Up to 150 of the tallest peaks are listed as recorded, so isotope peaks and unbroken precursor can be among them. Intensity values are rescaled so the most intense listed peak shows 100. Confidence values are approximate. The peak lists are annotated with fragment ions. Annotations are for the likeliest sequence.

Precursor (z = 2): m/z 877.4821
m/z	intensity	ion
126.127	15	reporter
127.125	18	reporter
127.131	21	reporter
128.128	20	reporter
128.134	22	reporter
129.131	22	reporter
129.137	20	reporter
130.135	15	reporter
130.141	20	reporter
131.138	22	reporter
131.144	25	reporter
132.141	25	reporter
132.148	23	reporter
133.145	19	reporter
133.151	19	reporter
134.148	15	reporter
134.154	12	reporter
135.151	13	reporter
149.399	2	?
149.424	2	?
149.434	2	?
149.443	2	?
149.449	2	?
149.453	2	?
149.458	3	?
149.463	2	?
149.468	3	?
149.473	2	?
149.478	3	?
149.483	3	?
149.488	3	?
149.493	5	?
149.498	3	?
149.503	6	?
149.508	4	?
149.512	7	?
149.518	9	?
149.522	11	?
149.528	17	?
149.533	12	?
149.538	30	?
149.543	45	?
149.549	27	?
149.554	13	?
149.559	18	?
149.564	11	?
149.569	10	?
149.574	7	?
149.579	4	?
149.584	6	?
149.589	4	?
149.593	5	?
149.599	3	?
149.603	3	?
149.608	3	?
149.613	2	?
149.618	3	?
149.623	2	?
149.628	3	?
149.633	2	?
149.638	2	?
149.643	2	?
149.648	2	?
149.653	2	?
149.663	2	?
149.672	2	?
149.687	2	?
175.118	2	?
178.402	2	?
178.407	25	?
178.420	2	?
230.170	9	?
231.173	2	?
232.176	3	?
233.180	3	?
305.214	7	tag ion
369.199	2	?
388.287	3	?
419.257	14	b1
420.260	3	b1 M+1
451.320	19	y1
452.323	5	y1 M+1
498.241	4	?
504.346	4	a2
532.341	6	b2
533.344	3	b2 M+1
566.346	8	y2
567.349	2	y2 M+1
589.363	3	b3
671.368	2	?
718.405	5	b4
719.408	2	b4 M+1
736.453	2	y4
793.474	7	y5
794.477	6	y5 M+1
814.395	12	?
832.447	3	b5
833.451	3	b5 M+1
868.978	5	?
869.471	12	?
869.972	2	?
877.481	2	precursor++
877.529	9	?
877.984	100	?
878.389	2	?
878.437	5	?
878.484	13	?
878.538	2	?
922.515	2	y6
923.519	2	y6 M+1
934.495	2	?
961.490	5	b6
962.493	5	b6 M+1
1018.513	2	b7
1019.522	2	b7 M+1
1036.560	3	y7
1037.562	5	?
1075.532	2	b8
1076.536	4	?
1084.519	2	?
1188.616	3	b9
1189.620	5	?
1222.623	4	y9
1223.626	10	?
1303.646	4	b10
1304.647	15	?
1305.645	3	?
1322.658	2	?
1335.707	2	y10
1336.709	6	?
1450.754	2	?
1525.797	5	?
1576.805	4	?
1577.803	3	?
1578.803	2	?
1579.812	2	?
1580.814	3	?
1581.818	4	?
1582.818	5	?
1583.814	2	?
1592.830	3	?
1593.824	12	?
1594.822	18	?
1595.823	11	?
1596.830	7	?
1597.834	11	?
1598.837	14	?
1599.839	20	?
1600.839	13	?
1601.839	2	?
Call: (tmtpro)-NIGENEGGIDK(tmtpro) - 0.99
Calculated mass: 1752.9503 Da | Error: -0.4 ppm | Bonds covered: 10 of 10 | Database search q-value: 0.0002 | Protein match: 1,4-alpha-glucan-branching enzyme (GBE1, Q04446) | Position in protein: 58-68 | Taxon: Homo sapiens | Order not fixed by the main ion series: none

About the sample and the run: The sample originates from Homo sapiens. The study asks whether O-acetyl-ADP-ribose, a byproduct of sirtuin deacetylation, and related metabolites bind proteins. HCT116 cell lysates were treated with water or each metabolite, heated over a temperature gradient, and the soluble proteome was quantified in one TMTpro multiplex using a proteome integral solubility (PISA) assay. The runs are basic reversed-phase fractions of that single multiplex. The proteins had been digested by trypsin. Measured on Orbitrap Fusion Lumos (HCD).